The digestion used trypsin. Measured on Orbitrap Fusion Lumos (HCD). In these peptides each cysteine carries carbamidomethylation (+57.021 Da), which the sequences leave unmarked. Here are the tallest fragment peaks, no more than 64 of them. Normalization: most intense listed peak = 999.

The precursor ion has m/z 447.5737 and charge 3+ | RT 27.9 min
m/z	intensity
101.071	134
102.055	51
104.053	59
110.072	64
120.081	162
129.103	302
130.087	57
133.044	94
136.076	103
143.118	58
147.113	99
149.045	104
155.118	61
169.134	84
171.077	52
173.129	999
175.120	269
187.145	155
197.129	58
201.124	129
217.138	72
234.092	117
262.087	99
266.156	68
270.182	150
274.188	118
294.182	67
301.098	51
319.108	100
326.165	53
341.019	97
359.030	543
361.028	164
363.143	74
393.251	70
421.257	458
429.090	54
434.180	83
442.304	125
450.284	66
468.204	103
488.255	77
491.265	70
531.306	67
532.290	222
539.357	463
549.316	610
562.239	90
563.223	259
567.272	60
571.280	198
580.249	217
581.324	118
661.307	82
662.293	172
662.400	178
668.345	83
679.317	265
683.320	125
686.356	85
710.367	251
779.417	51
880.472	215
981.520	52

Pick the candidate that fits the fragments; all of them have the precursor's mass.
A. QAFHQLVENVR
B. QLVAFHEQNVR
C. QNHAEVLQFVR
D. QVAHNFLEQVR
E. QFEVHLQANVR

Best fit: C
A count of matched b and y ions gives 2 for A, 2 for B, 7 for C, 2 for D and 2 for E.

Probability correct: 99%
Fragment ions: 175.120 -> y(1) | 274.188 -> y(2) | 421.257 -> y(3) | 549.316 -> y(4) | 662.400 -> y(5) | 580.249 -> b(5) | 679.317 -> b(6) | 531.306 -> y(4)-18 | 532.290 -> y(4)-17 | 363.143 -> b(3)-17 | 434.180 -> b(4)-17 | 562.239 -> b(5)-18 | 563.223 -> b(5)-17 | 661.307 -> b(6)-18 | 662.293 -> b(6)-17 | 101.071 -> a(1) | 102.055 -> E immonium | 110.072 -> H immonium | 120.081 -> F immonium